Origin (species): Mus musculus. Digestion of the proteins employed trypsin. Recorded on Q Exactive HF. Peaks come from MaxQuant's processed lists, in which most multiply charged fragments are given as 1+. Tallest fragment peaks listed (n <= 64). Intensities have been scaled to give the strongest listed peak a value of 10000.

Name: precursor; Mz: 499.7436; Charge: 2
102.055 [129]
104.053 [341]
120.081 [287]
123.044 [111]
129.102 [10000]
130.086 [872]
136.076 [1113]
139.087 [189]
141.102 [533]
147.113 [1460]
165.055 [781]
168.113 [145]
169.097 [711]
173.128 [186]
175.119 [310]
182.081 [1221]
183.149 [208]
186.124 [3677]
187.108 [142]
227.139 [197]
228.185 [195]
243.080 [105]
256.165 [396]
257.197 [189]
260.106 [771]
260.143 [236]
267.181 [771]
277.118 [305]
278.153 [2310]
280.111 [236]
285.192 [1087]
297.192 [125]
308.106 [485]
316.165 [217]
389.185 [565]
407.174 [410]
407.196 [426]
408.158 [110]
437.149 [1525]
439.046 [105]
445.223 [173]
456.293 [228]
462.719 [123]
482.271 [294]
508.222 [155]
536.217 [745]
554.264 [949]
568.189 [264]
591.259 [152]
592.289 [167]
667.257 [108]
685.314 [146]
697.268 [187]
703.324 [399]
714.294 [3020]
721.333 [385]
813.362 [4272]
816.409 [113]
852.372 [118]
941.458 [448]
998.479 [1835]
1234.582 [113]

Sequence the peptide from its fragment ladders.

A precursor at m/z 499.7436 with charge 2+ means a neutral mass of 997.473 Da.

We read the y series from the C-terminus, starting from water plus a proton (19.018):
y1 147.113: +128.095 = K
y2 278.153: +131.040 = M
y3 407.196: +129.043 = E
y4 554.264: +147.068 = F
y5 714.294: +160.030 = C(+57.02)
y6 813.362: +99.068 = V
y7 941.458: +128.096 = K
Last y ion to MH+: 57.02 = G

The b ions, taken from the N-terminus, build up from a proton (1.007):
b2 186.124: +185.117 = a gap consistent with G + K
b3 285.192: +99.068 = V
b4 445.223: +160.031 = C(+57.02)
b5 592.289: +147.066 = F
b6 721.333: +129.044 = E
b7 852.372: +131.039 = M
Spacing between the final b ion and MH+ minus water: 128.10 = K

Peptide matched to the spectrum: GKVC(+57.02)FEMK, computed mass 997.473 Da.

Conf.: firm, 99%
Assigned peaks:
E immonium: 102.055
M immonium: 104.053
F immonium: 120.081
y1-H2O: 129.102
y1-NH3: 130.086
y1: 147.113
b2-H2O: 168.113
b2-NH3: 169.097
b2: 186.124
a3: 257.197
internal VC(+57.02): 260.106
y2-H2O: 260.143
b3-H2O: 267.181
internal FE: 277.118
y2: 278.153
internal C(+57.02)F-CO: 280.111
b3: 285.192
internal C(+57.02)F: 308.106
y3-H2O: 389.185
internal VC(+57.02)F: 407.174
y3: 407.196
internal FEM: 408.158
internal C(+57.02)FE: 437.149
b4: 445.223
y7-NH3 2+: 462.719
internal VC(+57.02)FE: 536.217
y4: 554.264
internal C(+57.02)FEM: 568.189
b5: 592.289
y5-NH3: 697.268
b6-H2O: 703.324
y5: 714.294
b6: 721.333
y6: 813.362
b7: 852.372
y7: 941.458
precursor: 998.479